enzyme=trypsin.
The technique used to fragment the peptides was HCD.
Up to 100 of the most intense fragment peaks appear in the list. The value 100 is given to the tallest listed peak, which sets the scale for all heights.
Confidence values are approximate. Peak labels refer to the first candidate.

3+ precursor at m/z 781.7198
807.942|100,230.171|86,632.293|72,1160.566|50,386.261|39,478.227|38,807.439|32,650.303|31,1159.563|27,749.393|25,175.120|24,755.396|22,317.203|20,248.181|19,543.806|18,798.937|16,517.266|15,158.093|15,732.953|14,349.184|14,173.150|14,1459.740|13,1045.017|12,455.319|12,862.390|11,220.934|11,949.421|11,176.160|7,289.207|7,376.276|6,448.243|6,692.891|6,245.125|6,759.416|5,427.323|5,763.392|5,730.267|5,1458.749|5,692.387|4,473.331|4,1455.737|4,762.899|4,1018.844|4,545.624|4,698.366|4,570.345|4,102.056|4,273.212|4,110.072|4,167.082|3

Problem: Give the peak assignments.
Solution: 175.12 [y1], 349.18 [y3], 478.23 [y4], 862.39 [y8], 949.42 [y9], 1159.56 [y11], 807.44 [y13++], 317.20 [b1], 448.24 [b2], 730.27 [b4], 158.09 [y1-NH3], 245.13 [y2-NH3], 798.94 [y13-NH3++], 517.27 [b3-H3PO4], 632.29 [b4-H3PO4], 543.81 [b6-H3PO4++], 692.39 [b9-H3PO4++], 289.21 [a1], 570.35 [internal DPK(+229.16)], 102.06 [E immonium], 230.17 [tag ion], 692.89 [b9-H3PO4++ iso1]

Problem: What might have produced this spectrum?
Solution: (+229.16)-SMS(+79.97)DPK(+229.16)PLSPTADESSR (prob. 99%)